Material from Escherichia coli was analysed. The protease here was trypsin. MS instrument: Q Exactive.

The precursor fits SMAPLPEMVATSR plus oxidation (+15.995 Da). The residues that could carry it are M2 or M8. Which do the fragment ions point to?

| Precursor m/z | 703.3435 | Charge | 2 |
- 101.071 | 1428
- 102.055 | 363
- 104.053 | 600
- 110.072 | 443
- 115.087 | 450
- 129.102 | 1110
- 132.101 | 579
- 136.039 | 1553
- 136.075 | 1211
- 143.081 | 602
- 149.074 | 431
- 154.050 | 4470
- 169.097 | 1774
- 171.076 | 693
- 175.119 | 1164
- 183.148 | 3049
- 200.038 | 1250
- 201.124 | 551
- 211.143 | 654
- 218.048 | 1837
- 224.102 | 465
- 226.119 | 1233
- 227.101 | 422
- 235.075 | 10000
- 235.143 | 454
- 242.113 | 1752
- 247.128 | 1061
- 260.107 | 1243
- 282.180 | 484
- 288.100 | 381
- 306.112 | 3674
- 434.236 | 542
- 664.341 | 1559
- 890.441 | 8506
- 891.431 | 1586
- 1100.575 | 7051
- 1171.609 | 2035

The ions b2 at 235.075, y8 at 890.441 and y10 at 1100.575 fit M2 and not M8. The peptide is SM(+15.99)APLPEMVATSR; the site is M2.

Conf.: very high, 99%
Assignments: 102.055 is imm E, 104.053 is imm M, 169.097 is int AP, 171.076 is b2-CH4SO, 175.119 is y1, 183.148 is int PL-CO, 211.143 is int PL, 227.101 is int PE, 235.075 is b2, 242.113 is b3-CH4SO, 282.180 is int APL, 288.100 is b3-H2O, 306.112 is b3, 434.236 is y4, 664.341 is y6, 890.441 is y8, 1100.575 is y10, 1171.609 is y11